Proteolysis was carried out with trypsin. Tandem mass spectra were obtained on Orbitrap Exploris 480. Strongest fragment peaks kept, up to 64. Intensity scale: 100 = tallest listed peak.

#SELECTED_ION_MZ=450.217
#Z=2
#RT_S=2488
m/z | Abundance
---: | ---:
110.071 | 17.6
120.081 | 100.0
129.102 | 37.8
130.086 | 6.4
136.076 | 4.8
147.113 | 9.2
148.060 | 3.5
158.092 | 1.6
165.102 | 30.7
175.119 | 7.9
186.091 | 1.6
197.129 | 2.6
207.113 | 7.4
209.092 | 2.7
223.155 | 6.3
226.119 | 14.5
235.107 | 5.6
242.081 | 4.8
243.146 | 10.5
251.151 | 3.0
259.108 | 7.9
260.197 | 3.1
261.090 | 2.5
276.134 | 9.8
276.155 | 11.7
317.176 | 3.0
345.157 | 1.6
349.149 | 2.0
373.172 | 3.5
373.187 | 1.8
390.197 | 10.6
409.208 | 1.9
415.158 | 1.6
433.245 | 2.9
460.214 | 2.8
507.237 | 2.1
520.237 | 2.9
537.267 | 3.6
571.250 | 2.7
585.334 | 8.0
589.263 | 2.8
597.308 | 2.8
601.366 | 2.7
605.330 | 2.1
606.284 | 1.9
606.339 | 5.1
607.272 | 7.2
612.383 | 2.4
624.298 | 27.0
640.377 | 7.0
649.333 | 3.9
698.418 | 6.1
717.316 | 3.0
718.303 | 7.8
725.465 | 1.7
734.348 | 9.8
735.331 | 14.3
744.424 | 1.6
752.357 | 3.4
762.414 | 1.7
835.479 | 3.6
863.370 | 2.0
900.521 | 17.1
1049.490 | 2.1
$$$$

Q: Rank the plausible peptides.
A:
  FQSFNKE: confident, 99%

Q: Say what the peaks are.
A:
120.081 Imm-F
148.060 y1
207.113 internal-SF-CO
235.107 internal-SF
243.146 internal-NK
259.108 b2-NH3
276.134 b2
276.155 y2
345.157 b3-H2O
349.149 internal-SFN
373.172 y3-NH3
390.197 y3
520.237 y4-NH3
537.267 y4
606.284 y5-H2O
607.272 y5-NH3
624.298 y5
735.331 y6-NH3
752.357 y6